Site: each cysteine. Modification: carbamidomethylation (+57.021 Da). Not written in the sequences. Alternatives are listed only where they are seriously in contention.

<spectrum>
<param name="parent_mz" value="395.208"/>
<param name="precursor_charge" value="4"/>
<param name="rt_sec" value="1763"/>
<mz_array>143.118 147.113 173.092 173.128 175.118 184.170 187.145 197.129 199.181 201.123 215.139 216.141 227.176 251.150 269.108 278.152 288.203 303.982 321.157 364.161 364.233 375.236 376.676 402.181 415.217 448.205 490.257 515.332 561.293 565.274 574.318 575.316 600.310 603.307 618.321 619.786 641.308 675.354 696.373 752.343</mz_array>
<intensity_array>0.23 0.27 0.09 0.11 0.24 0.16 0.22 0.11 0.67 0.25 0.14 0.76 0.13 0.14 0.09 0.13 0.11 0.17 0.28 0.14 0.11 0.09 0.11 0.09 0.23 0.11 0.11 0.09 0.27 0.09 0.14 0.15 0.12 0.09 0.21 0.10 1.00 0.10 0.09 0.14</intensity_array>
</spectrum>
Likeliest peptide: LILHGTSSQPEHMK
Estimated probability: 0.90
Modified residues: none
Calculated mass: 1576.8032 Da
Intensity explained: 42%
Bonds covered: 6 of 13
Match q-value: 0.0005
Source protein: Neuroendocrine convertase 1 (PCSK1, Q9GLR1)
Taxon: Bos taurus
Observed mass: 1576.803 Da
Order not shown by the fragments: H4-Q9, P10-E11
Assigned peaks:
y1: 147.113
a2: 199.181
b2: 227.176
y2: 278.152
y5^2+: 321.157
int(PEH): 364.161
int(ILH): 364.233
y6-17^2+: 376.676
y3: 415.217
y11^2+: 619.786
y5: 641.308
y6-17: 752.343

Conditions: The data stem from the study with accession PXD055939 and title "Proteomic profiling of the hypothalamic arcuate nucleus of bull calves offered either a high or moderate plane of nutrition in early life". The material is from Bos taurus. Digestion: trypsin. MS instrument: Q Exactive HF | fragmentation: HCD.